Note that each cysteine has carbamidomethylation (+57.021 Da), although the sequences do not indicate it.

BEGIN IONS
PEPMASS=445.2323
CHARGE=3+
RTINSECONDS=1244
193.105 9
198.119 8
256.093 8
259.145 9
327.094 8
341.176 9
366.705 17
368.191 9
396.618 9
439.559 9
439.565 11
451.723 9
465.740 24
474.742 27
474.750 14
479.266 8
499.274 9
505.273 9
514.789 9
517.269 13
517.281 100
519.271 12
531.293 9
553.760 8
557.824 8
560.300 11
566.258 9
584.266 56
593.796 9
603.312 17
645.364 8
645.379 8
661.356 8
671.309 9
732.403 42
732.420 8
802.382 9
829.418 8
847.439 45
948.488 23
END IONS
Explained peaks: 517.281 y4, 584.266 b6-H2O, 847.439 y7, 732.403 y6, 474.742 y8 2+, 465.740 y8-H2O 2+, 948.488 y8, 603.312 y11 2+, 366.705 y6 2+, 499.274 y4-H2O, 505.273 b10-H2O 2+, 439.559 precursor-NH3 3+, 671.309 b7-H2O, 368.191 b4-H2O, 259.145 y4 2+, 531.293 y9 2+, 829.418 y7-H2O, 256.093 b3-NH3, 645.379 y5
Candidates: {"QSGITDSKPLCK": 0.99}
Molecular formula: C55H96N16O20S
Calculated monoisotopic mass: 1332.6708 Da
Error: +3.2 ppm
Source protein: Phospholipase D-like domain-containing protein (NEF87_000212, A0ABY6HNF3)
Neutral mass: 1332.675 Da

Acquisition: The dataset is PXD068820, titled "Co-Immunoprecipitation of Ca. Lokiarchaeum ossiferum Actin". The analysed material came from Candidatus Lokiarchaeum ossiferum. The digest was prepared with trypsin. Note that the instrument was timsTOF HT.